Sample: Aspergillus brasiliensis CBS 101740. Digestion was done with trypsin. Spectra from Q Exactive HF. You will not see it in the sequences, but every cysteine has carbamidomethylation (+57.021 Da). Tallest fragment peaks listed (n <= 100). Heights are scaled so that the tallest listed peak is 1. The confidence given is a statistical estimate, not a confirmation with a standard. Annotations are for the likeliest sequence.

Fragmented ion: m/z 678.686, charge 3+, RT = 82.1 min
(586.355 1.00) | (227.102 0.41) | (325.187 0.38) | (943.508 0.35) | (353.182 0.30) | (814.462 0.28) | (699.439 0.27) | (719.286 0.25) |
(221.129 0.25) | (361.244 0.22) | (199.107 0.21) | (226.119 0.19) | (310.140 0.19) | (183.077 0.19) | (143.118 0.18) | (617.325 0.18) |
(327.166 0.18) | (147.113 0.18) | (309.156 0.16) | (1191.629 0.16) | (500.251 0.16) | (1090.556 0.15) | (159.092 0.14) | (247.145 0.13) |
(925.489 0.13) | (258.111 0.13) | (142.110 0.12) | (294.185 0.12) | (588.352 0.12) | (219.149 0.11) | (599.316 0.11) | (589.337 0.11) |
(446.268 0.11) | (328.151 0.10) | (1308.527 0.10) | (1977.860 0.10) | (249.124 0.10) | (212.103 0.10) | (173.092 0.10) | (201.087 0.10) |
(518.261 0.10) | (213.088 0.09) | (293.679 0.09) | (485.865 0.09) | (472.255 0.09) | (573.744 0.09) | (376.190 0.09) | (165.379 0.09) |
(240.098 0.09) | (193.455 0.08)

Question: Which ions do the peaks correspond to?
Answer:
586.36: y_5
227.10: int PE
943.51: y_8
353.18: b_4-H2O
814.46: y_7
699.44: y_6
719.29: int PETFED
221.13: int TF-CO
361.24: y_3
199.11: int PE-CO
226.12: int PQ
310.14: int PET-H2O
183.08: b_2-H2O
617.33: b_6
327.17: int PQT
147.11: y_1
309.16: int PQT-H2O
1191.63: y_10
500.25: b_5-H2O
247.15: int FV
925.49: y_8-H2O
258.11: b_3
219.15: int FV-CO
599.32: b_6-H2O
589.34: a_6
328.15: int PET
249.12: int TF
173.09: a_2
201.09: b_2
518.26: b_5
293.68: y_5^2
472.26: y_8^2
240.10: b_3-H2O

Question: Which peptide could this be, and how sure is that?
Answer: EAGIFVPETFEDLPQTLK [secure, 99%]

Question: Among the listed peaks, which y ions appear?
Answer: y1, y3, y5, y6, y7, y8 and y10.